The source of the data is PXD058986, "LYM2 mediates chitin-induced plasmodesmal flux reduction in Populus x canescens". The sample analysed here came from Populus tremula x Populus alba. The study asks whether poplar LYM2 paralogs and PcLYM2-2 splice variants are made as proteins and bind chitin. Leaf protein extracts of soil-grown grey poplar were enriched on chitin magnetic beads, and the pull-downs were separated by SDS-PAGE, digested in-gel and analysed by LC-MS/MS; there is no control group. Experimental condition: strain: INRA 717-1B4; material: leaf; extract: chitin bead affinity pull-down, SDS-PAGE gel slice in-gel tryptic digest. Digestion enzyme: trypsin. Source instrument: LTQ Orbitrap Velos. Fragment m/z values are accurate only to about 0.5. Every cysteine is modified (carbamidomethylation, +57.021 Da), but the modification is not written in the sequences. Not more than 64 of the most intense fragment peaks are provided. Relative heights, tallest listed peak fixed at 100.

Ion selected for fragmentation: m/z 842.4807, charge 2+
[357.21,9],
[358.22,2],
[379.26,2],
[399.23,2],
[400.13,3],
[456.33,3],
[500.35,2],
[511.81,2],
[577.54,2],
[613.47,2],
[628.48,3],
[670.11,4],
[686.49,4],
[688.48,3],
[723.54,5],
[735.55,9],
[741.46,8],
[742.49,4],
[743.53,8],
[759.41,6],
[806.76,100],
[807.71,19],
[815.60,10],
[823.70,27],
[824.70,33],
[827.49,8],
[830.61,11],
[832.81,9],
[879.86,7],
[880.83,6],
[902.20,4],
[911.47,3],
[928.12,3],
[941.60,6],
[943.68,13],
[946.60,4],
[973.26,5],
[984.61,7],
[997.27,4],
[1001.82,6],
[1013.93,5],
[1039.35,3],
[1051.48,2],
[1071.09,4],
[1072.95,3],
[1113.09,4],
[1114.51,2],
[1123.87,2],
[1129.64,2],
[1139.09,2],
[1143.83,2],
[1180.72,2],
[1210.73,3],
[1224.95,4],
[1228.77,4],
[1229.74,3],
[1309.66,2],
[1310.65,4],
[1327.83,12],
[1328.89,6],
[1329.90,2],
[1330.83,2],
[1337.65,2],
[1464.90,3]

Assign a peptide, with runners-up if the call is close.
1. GAIIGDTIISGTEVPIK [0.99]

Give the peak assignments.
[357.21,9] y3,
[358.22,2] y3 isotope,
[379.26,2] n/a,
[399.23,2] n/a,
[400.13,3] n/a,
[456.33,3] y4,
[500.35,2] n/a,
[511.81,2] n/a,
[577.54,2] n/a,
[613.47,2] n/a,
[628.48,3] b7,
[670.11,4] n/a,
[686.49,4] y6,
[688.48,3] n/a,
[723.54,5] b8-H2O,
[735.55,9] n/a,
[741.46,8] b8,
[742.49,4] b8 isotope,
[743.53,8] y7,
[759.41,6] n/a,
[806.76,100] n/a,
[807.71,19] n/a,
[815.60,10] n/a,
[823.70,27] n/a,
[824.70,33] n/a,
[827.49,8] n/a,
[830.61,11] y8,
[832.81,9] n/a,
[879.86,7] n/a,
[880.83,6] n/a,
[902.20,4] n/a,
[911.47,3] n/a,
[928.12,3] n/a,
[941.60,6] b10,
[943.68,13] y9,
[946.60,4] n/a,
[973.26,5] n/a,
[984.61,7] n/a,
[997.27,4] n/a,
[1001.82,6] n/a,
[1013.93,5] n/a,
[1039.35,3] n/a,
[1051.48,2] n/a,
[1071.09,4] n/a,
[1072.95,3] n/a,
[1113.09,4] n/a,
[1114.51,2] n/a,
[1123.87,2] n/a,
[1129.64,2] n/a,
[1139.09,2] n/a,
[1143.83,2] n/a,
[1180.72,2] n/a,
[1210.73,3] b13-H2O,
[1224.95,4] n/a,
[1228.77,4] b13,
[1229.74,3] b13 isotope,
[1309.66,2] n/a,
[1310.65,4] n/a,
[1327.83,12] b14,
[1328.89,6] b14 isotope,
[1329.90,2] n/a,
[1330.83,2] n/a,
[1337.65,2] n/a,
[1464.90,3] n/a

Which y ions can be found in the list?
y3, y4, y6, y7, y8 and y9.

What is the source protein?
Large ribosomal subunit protein uL2cz/uL2cy (rpl2-A, A4GYV2, Populus trichocarpa), residues 107 to 123 (shared; other genes: 8).

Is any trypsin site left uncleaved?
None were missed.